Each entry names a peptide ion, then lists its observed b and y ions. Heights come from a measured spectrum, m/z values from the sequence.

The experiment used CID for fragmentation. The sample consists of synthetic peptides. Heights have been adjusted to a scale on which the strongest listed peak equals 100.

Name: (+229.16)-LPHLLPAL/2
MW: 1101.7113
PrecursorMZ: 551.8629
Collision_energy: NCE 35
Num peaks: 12
203.139 1 y2
300.192 44 y3
343.254 2 b1
345.729 11 b4++
402.271 15 b5++
413.276 6 y4
450.797 4 b6++
486.316 19 b7++
577.366 6 b3
690.450 11 b4
760.472 1 y7
803.534 100 b5

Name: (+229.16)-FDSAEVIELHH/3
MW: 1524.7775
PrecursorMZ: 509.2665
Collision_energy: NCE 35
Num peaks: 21
156.077 7 y1
268.135 1 y4++
293.136 5 y2
324.677 27 y5++
374.211 19 y6++
406.220 23 y3
438.732 7 y7++
492.266 5 b2
517.767 14 y9++
535.262 63 y4
579.298 14 b3
648.346 87 y5
650.335 43 b4
685.861 37 b10++
747.415 22 y6
779.377 100 b5
876.457 5 y7
878.446 50 b6
991.530 2 b7
1120.572 1 b8
1233.656 2 b9

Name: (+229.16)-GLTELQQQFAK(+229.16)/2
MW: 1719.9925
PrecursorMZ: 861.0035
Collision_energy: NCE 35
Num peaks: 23
287.192 17 b1
376.276 73 y1
400.276 29 b2
447.313 47 y2
489.782 9 y6++
501.323 29 b3
594.381 68 y3
630.366 100 b4
661.369 2 y9++
717.911 1 y10++
722.440 55 y4
743.450 72 b5
850.498 33 y5
871.509 56 b6
978.557 56 y6
999.567 56 b7
1091.641 81 y7
1127.626 51 b8
1220.684 39 y8
1274.694 47 b9
1321.731 44 y9
1345.731 59 b10
1434.815 8 y10

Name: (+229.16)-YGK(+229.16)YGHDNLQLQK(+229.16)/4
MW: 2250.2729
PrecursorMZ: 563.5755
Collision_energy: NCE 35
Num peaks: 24
252.671 1 y2++
309.213 2 y3++
373.242 1 y4++
376.276 15 y1
427.233 6 b7+++
429.784 1 y5++
465.247 44 b8+++
502.942 39 b9+++
504.334 31 y2
514.302 2 b5++
545.628 100 b10+++
582.832 22 b6++
583.323 21 b11+++
617.418 32 y3
620.356 4 y12+++
626.009 16 b12+++
640.345 9 b7++
641.359 1 y9++
697.367 12 b8++
745.477 9 y4
753.909 22 b9++
817.938 17 b10++
858.561 1 y5
874.480 5 b11++

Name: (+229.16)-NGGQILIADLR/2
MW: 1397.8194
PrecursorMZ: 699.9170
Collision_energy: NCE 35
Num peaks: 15
288.203 67 y2
344.213 3 b1
401.235 2 b2
458.256 1 b3
474.267 1 y4
586.315 11 b4
587.351 5 y5
812.483 12 b6
813.519 5 y7
925.567 26 b7
996.604 5 b8
998.599 2 y9
1055.621 5 y10
1111.631 100 b9
1224.715 4 b10

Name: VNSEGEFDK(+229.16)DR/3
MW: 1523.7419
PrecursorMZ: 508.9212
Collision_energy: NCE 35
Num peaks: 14
175.119 1 y1
214.119 10 b2
301.151 2 b3
324.206 2 y3++
430.193 2 b4
455.253 8 y5++
487.215 5 b5
519.775 3 y6++
548.285 37 y7++
612.807 6 y8++
647.404 13 y3
656.323 100 y9++
675.822 1 b10++
713.344 18 y10++

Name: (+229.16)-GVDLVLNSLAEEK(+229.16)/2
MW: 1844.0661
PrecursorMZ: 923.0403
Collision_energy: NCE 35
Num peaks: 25
287.192 4 b1
376.276 20 y1
386.260 10 b2
501.287 100 b3
505.318 21 y2
614.371 42 b4
616.358 5 y9++
634.361 16 y3
705.398 28 y4
713.440 56 b5
818.482 14 y5
826.524 32 b6
905.514 33 y6
940.567 20 b7
1019.557 45 y7
1027.599 14 b8
1132.641 70 y8
1140.683 12 b9
1211.720 17 b10
1231.710 29 y9
1340.762 20 b11
1344.794 81 y10
1459.821 15 y11
1469.805 19 b12
1558.889 3 y12

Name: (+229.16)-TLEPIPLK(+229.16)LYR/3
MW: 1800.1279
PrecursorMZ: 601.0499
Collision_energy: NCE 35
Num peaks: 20
175.119 3 y1
331.218 7 b1
338.182 2 y2
444.302 10 b2
451.266 3 y3
509.834 58 y6++
566.376 2 y7++
573.345 86 b3
614.903 100 y8++
670.397 12 b4
675.942 16 b8++
679.424 11 y9++
732.484 21 b9++
735.966 18 y10++
783.481 23 b5
808.524 3 y4
814.015 50 b10++
921.608 2 y5
1018.661 23 y6
1228.798 6 y8

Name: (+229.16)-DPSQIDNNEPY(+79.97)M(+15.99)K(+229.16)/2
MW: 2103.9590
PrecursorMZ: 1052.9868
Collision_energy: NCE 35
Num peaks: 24
345.197 44 b1
376.276 7 y1
523.311 2 y2
529.282 4 b3
657.341 16 b4
766.341 2 y3
770.425 22 b5
788.849 2 y10++
863.394 68 y4
880.892 15 y12++
885.452 100 b6
992.436 1 y5
999.494 14 b7
1106.479 9 y6
1113.537 16 b8
1220.522 51 y7
1242.580 71 b9
1335.549 14 y8
1339.633 2 b10
1448.633 6 y9
1582.662 3 b11
1663.724 5 y11
1729.698 4 b12
1760.776 33 y12

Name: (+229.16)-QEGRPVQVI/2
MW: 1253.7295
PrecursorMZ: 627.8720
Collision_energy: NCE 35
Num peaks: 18
231.170 3 y2
350.701 8 b4++
358.229 18 b1
359.229 5 y3
399.227 2 b5++
449.261 10 y8++
458.297 1 y4
487.271 47 b2
512.790 100 b7++
544.293 6 b3
555.350 10 y5
562.325 79 b8++
700.394 19 b4
711.451 2 y6
768.473 57 y7
896.515 5 b6
897.515 23 y8
1024.574 7 b7

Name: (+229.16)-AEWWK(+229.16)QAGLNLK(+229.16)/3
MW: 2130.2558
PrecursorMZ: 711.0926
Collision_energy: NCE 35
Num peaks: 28
301.207 8 b1
358.747 2 y4++
376.276 25 y1
430.250 33 b2
486.806 1 y7++
489.360 17 y2
580.337 54 b5++
603.403 48 y3
616.329 16 b3
644.366 100 b6++
665.435 23 y8++
679.885 87 b7++
716.487 9 y4
758.474 42 y9++
764.937 32 b9++
773.508 59 y5
802.409 7 b4
821.959 34 b10++
844.545 35 y6
851.514 37 y10++
878.501 30 b11++
916.035 28 y11++
972.604 20 y7
1159.666 3 b5
1358.762 3 b7
1415.784 1 b8
1528.868 2 b9
1642.911 2 b10

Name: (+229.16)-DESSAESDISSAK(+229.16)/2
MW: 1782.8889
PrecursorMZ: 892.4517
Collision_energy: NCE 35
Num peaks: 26
345.197 15 b1
376.276 18 y1
447.313 12 y2
474.240 19 b2
533.285 4 y8++
534.345 15 y3
561.272 11 b3
621.377 33 y4
648.304 15 b4
719.341 16 b5
720.357 5 y12++
734.461 85 y5
848.383 32 b6
849.488 20 y6
935.416 11 b7
936.520 41 y7
1050.443 100 b8
1065.562 18 y8
1136.600 15 y9
1163.526 20 b9
1223.632 14 y10
1250.559 9 b10
1310.664 22 y11
1337.591 5 b11
1408.628 7 b12
1439.706 12 y12

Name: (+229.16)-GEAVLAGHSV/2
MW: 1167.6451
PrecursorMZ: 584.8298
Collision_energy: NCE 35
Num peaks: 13
342.177 5 y3
399.199 5 y4
416.234 3 b2
470.236 7 y5
482.774 66 b8++
487.271 8 b3
526.290 100 b9++
586.340 3 b4
699.424 19 b5
753.425 1 y8
770.461 26 b6
827.482 47 b7
964.541 2 b8

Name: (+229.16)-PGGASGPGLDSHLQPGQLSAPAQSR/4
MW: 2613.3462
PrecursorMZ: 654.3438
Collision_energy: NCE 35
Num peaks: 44
279.653 8 y5++
315.172 2 y6++
358.688 1 y7++
390.210 2 y3
415.230 2 y8++
461.247 5 y4
497.267 1 y14+++
507.770 1 y10++
512.303 1 b4
526.278 1 y15+++
556.296 30 y11++
558.299 71 y5
564.620 6 y16+++
599.335 3 b5
602.315 3 y17+++
620.326 4 y12++
621.322 9 y18+++
629.337 20 y6
631.820 8 b12++
672.680 2 y20+++
676.868 4 y13++
688.362 12 b13++
701.691 2 y21+++
716.369 34 y7
725.370 2 y22+++
744.377 3 y23+++
745.397 2 y14++
752.391 100 b14++
753.409 21 b7
788.913 3 y15++
800.918 1 b15++
829.453 25 y8
846.427 4 y16++
893.458 45 b17++
902.969 5 y17++
931.479 2 y18++
950.000 12 b18++
957.511 1 y9
993.516 5 b19++
1014.533 2 y10
1029.034 16 b20++
1038.542 1 b10
1111.585 4 y11
1113.079 2 b22++